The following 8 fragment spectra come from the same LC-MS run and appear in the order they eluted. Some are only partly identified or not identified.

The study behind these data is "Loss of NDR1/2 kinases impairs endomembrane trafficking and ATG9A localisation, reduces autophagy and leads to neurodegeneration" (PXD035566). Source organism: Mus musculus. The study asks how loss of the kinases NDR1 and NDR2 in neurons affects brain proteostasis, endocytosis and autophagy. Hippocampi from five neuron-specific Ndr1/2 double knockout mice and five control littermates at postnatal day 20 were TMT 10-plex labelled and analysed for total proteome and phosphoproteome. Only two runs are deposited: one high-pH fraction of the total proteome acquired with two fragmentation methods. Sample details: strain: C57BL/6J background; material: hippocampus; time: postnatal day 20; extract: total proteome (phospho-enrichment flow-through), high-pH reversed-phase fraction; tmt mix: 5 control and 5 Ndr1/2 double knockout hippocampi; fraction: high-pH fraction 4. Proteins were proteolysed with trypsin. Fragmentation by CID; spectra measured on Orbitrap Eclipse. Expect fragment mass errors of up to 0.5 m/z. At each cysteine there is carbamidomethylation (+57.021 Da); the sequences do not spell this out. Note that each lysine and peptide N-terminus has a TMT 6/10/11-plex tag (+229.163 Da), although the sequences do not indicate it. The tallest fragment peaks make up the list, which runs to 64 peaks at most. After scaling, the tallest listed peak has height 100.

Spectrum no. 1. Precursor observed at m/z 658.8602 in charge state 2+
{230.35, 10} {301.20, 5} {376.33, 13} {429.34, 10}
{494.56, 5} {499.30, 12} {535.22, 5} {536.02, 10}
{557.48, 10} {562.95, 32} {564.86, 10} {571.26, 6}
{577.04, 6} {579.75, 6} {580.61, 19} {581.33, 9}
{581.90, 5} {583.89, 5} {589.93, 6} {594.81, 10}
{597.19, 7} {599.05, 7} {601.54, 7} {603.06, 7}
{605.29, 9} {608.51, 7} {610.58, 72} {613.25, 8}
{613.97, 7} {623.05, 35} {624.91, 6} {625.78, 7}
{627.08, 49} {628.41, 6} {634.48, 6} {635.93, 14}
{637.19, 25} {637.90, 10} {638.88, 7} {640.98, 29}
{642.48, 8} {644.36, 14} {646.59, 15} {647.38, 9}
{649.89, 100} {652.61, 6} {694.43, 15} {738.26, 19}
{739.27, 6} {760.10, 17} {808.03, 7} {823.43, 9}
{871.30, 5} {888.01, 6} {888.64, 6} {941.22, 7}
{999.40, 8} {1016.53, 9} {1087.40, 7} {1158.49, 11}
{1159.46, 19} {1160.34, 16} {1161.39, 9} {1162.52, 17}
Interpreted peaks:
376.33: y1
623.05: y3
888.64: y5
1016.53: y6
301.20: b1
429.34: b2
557.48: b3
694.43: b4
605.29: y3-18
649.89: precursor-18^2+
Peptide: AQQHSCK, probability 99%
Precursor mass error: -1.1 ppm

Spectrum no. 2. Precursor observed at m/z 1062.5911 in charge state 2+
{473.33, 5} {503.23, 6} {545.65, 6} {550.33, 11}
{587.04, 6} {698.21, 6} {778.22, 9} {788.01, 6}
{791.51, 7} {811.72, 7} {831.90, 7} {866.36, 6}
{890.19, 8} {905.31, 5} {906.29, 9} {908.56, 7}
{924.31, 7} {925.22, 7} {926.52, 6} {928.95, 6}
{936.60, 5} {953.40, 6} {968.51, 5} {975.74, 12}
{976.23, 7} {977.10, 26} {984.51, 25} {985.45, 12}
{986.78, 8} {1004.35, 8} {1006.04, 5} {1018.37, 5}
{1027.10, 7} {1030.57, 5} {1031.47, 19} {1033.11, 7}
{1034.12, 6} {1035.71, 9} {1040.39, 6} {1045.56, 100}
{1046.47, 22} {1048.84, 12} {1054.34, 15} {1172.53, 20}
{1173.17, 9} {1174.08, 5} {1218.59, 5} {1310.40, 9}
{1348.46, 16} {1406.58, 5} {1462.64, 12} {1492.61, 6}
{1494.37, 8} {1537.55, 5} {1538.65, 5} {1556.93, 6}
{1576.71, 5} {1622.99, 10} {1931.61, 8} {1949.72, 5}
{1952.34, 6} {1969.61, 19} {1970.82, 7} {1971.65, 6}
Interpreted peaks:
550.33: y3
906.29: y6
1035.71: y7
1172.53: y8
587.04: y8^2+
1537.55: y11
1218.59: b6
1018.37: y7-17
1406.58: y10-17
1556.93: b9-18
1538.65: y11 M+1
Peptide: KNNHHEENISSK, probability 90%
Precursor mass error: -0.7 ppm

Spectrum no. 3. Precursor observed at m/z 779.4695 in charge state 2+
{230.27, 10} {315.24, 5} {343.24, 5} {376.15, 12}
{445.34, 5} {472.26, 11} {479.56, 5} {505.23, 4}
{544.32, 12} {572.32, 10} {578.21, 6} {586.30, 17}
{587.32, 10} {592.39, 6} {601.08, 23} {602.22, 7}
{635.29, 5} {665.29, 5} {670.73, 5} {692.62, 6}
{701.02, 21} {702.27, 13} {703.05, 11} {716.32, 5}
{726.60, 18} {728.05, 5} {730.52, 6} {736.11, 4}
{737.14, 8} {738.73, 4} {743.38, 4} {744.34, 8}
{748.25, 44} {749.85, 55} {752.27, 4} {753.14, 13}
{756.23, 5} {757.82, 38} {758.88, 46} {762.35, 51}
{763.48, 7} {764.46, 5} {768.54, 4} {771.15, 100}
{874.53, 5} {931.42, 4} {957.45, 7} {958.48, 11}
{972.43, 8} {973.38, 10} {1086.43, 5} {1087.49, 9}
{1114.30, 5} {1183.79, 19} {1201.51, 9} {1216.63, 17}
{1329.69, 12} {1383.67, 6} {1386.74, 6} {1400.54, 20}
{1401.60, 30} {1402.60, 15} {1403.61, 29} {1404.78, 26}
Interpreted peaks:
376.15: y1
586.30: y3
957.45: y6
1086.43: y7
544.32: y7^2+
343.24: b1
702.27: b4
972.43: b6
315.24: a1
472.26: b2 or y2-17
Peptide: IEETNRPLK, probability 95%
Precursor mass error: -3.0 ppm

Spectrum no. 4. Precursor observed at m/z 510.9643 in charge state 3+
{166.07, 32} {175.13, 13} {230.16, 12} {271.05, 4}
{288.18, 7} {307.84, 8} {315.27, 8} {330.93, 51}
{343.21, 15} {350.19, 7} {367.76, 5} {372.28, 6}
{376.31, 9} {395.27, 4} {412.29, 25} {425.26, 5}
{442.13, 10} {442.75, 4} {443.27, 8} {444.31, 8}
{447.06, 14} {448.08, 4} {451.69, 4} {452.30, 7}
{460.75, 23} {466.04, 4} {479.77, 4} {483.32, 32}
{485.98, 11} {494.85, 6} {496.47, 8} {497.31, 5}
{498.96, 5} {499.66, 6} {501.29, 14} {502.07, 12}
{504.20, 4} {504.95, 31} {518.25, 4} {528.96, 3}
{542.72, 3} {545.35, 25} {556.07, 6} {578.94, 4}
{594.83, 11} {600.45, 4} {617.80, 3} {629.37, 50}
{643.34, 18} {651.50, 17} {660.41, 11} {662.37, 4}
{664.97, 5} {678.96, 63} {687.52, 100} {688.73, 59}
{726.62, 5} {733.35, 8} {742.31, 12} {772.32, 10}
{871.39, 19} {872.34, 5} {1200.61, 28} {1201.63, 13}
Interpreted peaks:
175.13: y1
166.07: y2^2+
660.41: y5
330.93: y5^2+
395.27: y6^2+
451.69: y7^2+
594.83: y10^2+
343.21: b1
501.29: b3
629.37: b4
742.31: b5
871.39: b6
479.77: b7^2+
1200.61: b9
678.96: b10^2+
442.13: y3-18
643.34: y5-17
772.32: y6-17
442.75: y7-18^2+
483.32: b3-18
315.27: a1 or b4^2+
504.95: precursor-18^3+
872.34: b6 M+1
1201.63: b9 M+1
Peptide: ITGQLESLERR, probability 99%
Precursor mass error: -1.2 ppm

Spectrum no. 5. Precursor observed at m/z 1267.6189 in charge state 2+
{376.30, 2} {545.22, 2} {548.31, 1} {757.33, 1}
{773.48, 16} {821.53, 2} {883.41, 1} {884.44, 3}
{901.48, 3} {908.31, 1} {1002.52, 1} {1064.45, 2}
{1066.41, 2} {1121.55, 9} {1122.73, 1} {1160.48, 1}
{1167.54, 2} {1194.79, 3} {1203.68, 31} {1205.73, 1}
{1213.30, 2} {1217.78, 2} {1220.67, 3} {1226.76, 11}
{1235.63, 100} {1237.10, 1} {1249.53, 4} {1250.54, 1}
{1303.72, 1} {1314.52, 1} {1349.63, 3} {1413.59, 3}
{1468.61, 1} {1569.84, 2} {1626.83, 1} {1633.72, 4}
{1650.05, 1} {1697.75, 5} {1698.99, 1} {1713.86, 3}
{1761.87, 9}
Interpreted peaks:
376.30: y1
548.31: y3
773.48: y5
901.48: y6
1121.55: y8
1220.67: y9
1569.84: y12
1713.86: y14
1167.54: b9
1413.59: b11
1633.72: b13
1761.87: b14
884.44: y6-17
1203.68: y9-17
1349.63: y10-18
1122.73: y8 M+1
Peptide: ALMM(+15.99)ESGTTM(+15.99)VGYQPQGDK, probability 80% or ALM(+15.99)MESGTTM(+15.99)VGYQPQGDK, probability 20%

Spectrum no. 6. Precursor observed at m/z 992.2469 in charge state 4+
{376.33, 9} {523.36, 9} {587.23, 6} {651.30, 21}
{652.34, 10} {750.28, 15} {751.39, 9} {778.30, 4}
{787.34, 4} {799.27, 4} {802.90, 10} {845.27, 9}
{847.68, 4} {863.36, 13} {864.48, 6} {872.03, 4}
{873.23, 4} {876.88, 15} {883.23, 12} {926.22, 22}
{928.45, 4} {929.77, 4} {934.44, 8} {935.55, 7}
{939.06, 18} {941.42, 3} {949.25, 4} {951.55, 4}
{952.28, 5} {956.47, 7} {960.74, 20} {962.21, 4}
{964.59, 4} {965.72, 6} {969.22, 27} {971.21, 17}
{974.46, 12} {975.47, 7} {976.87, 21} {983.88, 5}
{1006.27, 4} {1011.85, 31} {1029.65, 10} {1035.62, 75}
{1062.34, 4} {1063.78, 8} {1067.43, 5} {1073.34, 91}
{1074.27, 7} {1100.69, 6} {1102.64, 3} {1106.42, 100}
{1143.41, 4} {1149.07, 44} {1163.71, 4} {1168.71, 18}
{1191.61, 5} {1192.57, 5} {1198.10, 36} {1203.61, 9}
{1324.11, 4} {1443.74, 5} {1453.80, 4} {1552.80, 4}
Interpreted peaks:
376.33: y1
523.36: y2
651.30: y3
750.28: y4
863.36: y5
934.44: y6
1191.61: y8
1011.85: b26^3+
1073.34: b28^3+
1443.74: b25-18^2+
845.27: b22^3+ or y5-18
652.34: y3 M+1
751.39: y4 M+1
864.48: y5 M+1
1192.57: y8 M+1
Peptide: ASFFAASDENHRPLSAASNSDQLEEQALVQM(+15.99)K, probability 90%
Precursor mass error: -1.2 ppm

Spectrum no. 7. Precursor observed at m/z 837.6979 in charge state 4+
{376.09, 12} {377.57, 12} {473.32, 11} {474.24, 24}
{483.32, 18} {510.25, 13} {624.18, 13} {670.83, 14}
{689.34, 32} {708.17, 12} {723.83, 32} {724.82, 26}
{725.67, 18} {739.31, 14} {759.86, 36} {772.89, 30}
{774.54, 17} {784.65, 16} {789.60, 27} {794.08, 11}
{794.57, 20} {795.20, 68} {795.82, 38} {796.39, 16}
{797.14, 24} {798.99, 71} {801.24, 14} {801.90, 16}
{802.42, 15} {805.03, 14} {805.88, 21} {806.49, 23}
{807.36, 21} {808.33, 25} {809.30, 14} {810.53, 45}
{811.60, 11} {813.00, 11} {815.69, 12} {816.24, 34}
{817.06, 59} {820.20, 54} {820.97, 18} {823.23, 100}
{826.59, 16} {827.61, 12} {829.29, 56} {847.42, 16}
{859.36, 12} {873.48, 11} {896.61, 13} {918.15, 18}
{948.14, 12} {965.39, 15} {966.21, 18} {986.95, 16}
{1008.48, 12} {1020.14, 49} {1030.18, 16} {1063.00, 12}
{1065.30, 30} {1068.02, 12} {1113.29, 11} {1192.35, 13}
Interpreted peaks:
965.39: y7
823.23: y13^2+
820.20: y21^3+
510.25: b5^2+
689.34: b8^2+
759.86: b10^2+
1192.35: b18^2+
873.48: b4-17
795.20: b18^3+ or b11^2+
Peptide: KSESEVEEAAAIIAQRPDNPREFFR, probability 90%
Precursor mass error: -1.5 ppm

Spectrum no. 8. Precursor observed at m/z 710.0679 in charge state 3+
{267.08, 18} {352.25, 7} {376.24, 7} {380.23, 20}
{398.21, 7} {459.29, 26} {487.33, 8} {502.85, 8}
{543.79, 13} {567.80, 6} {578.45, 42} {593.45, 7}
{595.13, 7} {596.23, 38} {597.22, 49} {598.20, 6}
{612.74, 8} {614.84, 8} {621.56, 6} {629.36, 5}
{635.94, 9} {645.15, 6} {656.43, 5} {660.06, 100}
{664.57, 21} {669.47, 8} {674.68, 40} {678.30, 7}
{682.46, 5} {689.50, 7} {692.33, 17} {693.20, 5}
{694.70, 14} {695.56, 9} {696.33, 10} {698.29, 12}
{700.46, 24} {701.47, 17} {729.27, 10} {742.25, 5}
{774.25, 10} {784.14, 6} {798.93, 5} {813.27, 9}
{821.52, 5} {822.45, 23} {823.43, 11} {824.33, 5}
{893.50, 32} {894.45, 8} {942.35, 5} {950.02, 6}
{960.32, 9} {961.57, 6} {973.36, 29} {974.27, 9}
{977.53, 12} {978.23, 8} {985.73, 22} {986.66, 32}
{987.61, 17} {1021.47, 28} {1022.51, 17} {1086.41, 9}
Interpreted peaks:
660.06: y6
578.45: y11^2+
635.94: y12^2+
700.46: y13^2+
821.52: y15^2+
893.50: y17^2+
596.23: y17^3+
487.33: b3
729.27: b5
973.36: b7
1086.41: b8
593.45: b9^2+
977.53: b17^2+
459.29: a3
974.27: b7 M+1
Peptide: LGSLEEDLVLIGNTGGRR, probability 90%
Precursor mass error: -1.5 ppm